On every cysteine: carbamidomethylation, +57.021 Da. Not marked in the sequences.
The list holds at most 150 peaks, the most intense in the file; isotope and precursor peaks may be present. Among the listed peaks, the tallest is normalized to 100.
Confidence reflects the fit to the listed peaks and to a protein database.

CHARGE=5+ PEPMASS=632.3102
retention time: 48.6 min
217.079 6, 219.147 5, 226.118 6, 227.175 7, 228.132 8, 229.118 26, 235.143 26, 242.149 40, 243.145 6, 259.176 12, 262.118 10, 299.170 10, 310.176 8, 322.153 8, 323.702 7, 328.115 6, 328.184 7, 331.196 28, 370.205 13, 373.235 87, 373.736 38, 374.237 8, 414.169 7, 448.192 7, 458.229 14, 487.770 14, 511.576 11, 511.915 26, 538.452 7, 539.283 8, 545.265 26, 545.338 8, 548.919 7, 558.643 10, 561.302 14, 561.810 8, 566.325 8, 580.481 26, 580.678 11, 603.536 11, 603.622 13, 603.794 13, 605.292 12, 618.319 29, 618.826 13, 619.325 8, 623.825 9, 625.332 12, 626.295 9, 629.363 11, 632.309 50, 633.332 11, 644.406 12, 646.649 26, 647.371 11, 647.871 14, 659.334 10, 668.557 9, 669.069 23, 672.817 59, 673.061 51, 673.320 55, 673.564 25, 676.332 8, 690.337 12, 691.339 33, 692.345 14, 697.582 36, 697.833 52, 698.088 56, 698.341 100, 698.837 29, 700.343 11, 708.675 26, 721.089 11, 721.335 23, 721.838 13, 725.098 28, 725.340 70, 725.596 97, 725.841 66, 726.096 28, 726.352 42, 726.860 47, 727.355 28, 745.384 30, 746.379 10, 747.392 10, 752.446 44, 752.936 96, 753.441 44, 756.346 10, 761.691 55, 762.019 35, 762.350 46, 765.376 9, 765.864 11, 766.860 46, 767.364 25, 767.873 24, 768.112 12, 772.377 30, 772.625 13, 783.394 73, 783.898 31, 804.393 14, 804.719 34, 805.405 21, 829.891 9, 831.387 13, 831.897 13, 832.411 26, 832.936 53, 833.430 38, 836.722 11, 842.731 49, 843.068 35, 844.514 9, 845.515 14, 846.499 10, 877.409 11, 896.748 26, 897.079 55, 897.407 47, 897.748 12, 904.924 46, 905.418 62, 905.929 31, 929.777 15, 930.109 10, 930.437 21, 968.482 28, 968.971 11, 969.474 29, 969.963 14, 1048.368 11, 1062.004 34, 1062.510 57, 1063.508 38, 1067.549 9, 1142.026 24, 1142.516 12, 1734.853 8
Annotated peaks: b3 at 242.15, internal-GLQ at 299.17, y5++ at 323.70, b4 at 370.21, y6++ at 373.24, y6++ isotope at 373.74, y6++ 2nd isotope at 374.24, y8++ at 487.77, y12+++ at 511.58, y12+++ isotope at 511.92, y9++ at 561.30, y14+++ at 603.62, y10++ at 618.32, y10++ isotope at 618.83, y10++ 2nd isotope at 619.33, y5-NH3 at 629.36, y11++ at 698.34, y11++ isotope at 698.84, y17+++ at 761.69, y17+++ isotope at 762.02, y17+++ 2nd isotope at 762.35, y12++ at 766.86, y12++ isotope at 767.36, y18+++ at 804.39, y13++ at 831.39, y20+++ at 896.75, y20+++ isotope at 897.08, y20+++ 2nd isotope at 897.41, y20+++ 3rd isotope at 897.75, y14++ at 904.92, y14++ isotope at 905.42, y21+++ at 929.78, y21+++ isotope at 930.11, y21+++ 2nd isotope at 930.44, y15++ at 968.97, y15++ isotope at 969.47, y16++ at 1062.00, y16++ isotope at 1062.51, y17++ at 1142.03
Best match: AGLQVYNKCWKFEHCNFNDVTTRLR at M+1 [more likely than not] or AGLQVYN(+0.98)KCWKFEHCNFNDVTTRLR [less likely]
Either deamidation, or the instrument picked a heavier isotope.
From protein: CD59 glycoprotein (CD59, P13987)
Organism: Homo sapiens
Measured neutral mass: 3156.515 Da (M+1 peak)

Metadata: The sample was sourced from Homo sapiens. Digestion of the proteins employed trypsin. MS2 fragmentation method: HCD.